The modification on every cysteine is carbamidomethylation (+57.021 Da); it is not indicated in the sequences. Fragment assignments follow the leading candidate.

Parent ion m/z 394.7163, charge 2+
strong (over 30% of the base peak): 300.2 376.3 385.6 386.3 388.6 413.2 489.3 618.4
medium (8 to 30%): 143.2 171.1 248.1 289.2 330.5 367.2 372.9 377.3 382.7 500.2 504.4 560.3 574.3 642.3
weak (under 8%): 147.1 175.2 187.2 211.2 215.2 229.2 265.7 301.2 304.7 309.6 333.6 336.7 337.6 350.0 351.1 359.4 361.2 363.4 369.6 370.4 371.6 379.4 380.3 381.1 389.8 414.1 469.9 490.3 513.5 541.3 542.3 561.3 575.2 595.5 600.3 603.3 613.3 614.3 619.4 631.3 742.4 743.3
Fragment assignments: {"y1": 175.2, "y2": 289.2, "y3": 376.3, "y4": 489.3, "y5": 560.3, "y6++": 330.5, "b2": 229.2, "b3": 300.2, "b4": 413.2, "b5": 500.2, "y6-NH3": 642.3, "b2-H2O": 211.2, "precursor-H2O++": 385.6, "y3 isotope": 377.3, "b4 isotope": 414.1, "y4 isotope": 490.3, "y5 isotope": 561.3}
Candidate peptides:
* [Acetyl]-SVALSNR: 0.99
PTMs: acetylation on the N-terminus
Calculated monoisotopic mass: 787.4188 Da
Precursor mass error: -1.0 ppm
Cleavages seen: 6 of 6
Order not fixed by the main ion series: none

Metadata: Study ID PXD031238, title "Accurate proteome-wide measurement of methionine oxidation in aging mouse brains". Organism of origin: Mus musculus. Conditions of this sample: strain: C57BL/6; material: brain cortex. Enzymatic digestion was performed using trypsin. Acquisition details: instrument Orbitrap Fusion Lumos, fragmentation CID. Fragment tolerance: 0.5 m/z.